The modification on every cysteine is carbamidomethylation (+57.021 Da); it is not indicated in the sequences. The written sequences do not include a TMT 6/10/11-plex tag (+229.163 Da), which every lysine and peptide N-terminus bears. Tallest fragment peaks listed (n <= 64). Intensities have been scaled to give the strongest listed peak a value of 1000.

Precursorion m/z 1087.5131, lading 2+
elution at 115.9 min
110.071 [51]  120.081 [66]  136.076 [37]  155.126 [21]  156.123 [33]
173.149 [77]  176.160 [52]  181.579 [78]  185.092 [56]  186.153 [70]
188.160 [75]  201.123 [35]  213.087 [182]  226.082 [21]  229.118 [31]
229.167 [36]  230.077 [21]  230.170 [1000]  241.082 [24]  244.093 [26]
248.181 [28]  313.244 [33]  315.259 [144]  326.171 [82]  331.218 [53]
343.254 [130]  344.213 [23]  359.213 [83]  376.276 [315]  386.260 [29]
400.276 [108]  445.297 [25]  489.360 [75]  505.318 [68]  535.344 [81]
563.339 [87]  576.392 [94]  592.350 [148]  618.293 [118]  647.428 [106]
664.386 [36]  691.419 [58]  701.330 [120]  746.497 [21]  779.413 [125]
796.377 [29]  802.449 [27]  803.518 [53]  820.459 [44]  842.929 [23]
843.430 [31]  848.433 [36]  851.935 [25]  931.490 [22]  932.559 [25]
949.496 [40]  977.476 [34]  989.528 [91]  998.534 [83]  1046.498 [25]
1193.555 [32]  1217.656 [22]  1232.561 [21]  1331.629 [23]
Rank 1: IGYTDS(ph)ES(ph)EGVASIK
ID confidence: 90%
Modified residues: phosphorylation on S6 and phosphorylation on S8; Precursor error: +5.4 ppm; Share of listed intensity explained: 52%; Backbone bonds with an ion: 12 of 14; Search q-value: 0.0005; Precursor neutral mass: 2173.012 Da
Peak annotations: 136.076 = immonium Y, 230.170 = intact tag, 315.259 = a1, 343.254 = b1, 376.276 = y1, 400.276 = b2, 489.360 = y2, 535.344 = a3, 563.339 = b3, 576.392 = y3, 647.428 = y4, 664.386 = b4, 746.497 = y5, 779.413 = b5, 803.518 = y6, 848.433 = b6-H3PO4, 932.559 = y7, 977.476 = b7-H3PO4

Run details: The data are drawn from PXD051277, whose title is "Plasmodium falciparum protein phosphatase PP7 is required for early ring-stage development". In terms of species, the sample is from Plasmodium falciparum 3D7. Recorded for this sample: strain: 3D7 DiCre PP7-HA:loxP; material: schizonts (saponin-lysed parasite pellet); medium: RPMI 1640 with Albumax II in human erythrocytes; extract: SMOAC phosphopeptide enrichment, basic reversed-phase fractionation; tmt channels: vehicle (DMSO) vs rapamycin-induced PP7 disruption, 5 each; fraction: fraction 4. Digestion protease: trypsin. Instrument: Orbitrap Eclipse (fragmentation by HCD).